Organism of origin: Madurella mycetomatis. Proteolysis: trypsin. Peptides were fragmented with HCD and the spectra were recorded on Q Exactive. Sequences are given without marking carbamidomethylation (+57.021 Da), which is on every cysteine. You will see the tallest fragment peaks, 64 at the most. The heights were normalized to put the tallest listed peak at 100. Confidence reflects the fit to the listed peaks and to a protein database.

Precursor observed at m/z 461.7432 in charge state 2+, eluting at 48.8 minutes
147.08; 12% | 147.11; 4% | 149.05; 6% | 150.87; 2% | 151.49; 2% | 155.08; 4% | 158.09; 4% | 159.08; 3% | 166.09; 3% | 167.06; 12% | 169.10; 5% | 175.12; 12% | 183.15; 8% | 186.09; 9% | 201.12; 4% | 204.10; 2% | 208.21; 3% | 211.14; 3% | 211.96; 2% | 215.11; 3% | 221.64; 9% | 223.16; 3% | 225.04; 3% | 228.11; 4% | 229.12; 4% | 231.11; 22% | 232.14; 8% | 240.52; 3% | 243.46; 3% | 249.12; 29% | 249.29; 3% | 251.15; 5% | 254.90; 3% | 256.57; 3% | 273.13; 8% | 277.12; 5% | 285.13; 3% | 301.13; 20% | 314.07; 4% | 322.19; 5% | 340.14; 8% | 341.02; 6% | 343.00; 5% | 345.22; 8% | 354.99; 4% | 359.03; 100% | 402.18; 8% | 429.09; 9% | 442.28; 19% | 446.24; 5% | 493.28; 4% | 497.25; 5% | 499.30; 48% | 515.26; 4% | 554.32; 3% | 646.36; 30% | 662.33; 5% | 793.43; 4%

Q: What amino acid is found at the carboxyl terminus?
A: Arginine, symbol R.

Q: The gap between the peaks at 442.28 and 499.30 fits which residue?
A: Gap of 57.02 observed, consistent with residue mass 57.02 for glycine (G).

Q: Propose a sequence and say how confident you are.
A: EFFGPLGR - 0.99

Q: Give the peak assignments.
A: 158.09 y1-NH3, 175.12 y1, 215.11 y2-NH3, 221.64 y4^2, 232.14 y2, 249.12 a2, 277.12 b2, 345.22 y3, 442.28 y4, 499.30 y5, 646.36 y6